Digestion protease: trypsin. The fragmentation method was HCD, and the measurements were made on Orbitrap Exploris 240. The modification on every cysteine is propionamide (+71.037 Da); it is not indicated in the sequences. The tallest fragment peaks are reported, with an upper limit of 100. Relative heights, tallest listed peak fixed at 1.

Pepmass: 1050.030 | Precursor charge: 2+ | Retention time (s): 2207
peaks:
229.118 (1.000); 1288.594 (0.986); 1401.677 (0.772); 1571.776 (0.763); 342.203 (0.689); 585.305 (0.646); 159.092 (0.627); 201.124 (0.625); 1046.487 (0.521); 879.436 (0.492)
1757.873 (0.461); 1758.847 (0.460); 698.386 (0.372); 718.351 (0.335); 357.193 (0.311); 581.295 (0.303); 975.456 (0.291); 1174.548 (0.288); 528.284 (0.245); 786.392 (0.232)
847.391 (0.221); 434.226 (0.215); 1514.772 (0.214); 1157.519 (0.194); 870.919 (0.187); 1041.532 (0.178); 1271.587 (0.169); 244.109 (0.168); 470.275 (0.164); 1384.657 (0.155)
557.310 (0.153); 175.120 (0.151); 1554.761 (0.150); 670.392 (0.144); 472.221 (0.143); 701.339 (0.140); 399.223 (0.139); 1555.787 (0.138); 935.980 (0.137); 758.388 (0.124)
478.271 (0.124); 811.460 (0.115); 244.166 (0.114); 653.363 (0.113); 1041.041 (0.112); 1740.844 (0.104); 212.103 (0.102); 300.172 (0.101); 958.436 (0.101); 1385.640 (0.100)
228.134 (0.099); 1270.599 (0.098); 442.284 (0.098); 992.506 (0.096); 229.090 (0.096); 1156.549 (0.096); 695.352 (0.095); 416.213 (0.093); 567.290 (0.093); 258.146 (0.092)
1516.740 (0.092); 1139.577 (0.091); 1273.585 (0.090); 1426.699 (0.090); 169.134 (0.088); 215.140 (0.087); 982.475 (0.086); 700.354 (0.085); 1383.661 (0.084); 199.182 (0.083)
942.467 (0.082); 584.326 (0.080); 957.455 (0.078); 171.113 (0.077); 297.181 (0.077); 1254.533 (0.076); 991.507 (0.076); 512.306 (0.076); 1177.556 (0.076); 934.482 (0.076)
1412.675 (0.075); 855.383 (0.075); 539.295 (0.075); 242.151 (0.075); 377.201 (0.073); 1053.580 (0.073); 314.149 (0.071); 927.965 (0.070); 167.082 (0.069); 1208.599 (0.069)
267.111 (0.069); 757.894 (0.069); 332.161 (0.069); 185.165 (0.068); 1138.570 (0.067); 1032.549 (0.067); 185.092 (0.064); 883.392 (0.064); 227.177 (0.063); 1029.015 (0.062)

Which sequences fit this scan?
DLIWGLLNQAQEHFGTEK
Confidence: 0.99

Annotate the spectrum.
159.092 is imm(W) | 171.113 is int. GL | 199.182 is int. LI-CO | 201.124 is a2 | 227.177 is int. LI | 228.134 is int. LN | 229.118 is b2 | 244.109 is int. WG | 258.146 is y2-H2O | 267.111 is int. EH | 300.172 is int. IW | 314.149 is int. NQA | 342.203 is b3 | 357.193 is int. IWG | 377.201 is y3 | 416.213 is y4-H2O | 434.226 is y4 | 470.275 is int. LIWG | 528.284 is b4 | 557.310 is a5 | 567.290 is b5-H2O | 581.295 is y5 | 585.305 is b5 | 670.392 is a6 | 698.386 is b6 | 700.354 is y6-H2O | 701.339 is y12++ | 718.351 is y6 | 757.894 is y13++ | 786.392 is y14++ | 811.460 is b7 | 847.391 is y7 | 870.919 is y15-NH3++ | 879.436 is y15++ | 935.980 is y16++ | 957.455 is y8-H2O | 958.436 is y8-NH3 | 975.456 is y8 | 992.506 is y17++ | 1041.041 is prec-H2O++ | 1041.532 is prec-NH3++ | 1046.487 is y9 | 1053.580 is b9 | 1156.549 is y10-H2O | 1157.519 is y10-NH3 | 1174.548 is y10 | 1270.599 is y11-H2O | 1271.587 is y11-NH3 | 1288.594 is y11 | 1383.661 is y12-H2O | 1384.657 is y12-NH3 | 1401.677 is y12 | 1514.772 is y13 | 1554.761 is y14-NH3 | 1571.776 is y14 | 1740.844 is y15-NH3 | 1757.873 is y15

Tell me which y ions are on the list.
y3, y4, y5, y6, y7, y8, y9, y10, y11, y12, y13, y14, y15, y16 and y17.

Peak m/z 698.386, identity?
You are looking at b6 at m/z 698.386, which corresponds to the first 6 residues (DLIWGL), charge 1+.

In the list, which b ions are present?
b2, b3, b4, b5, b6, b7 and b9.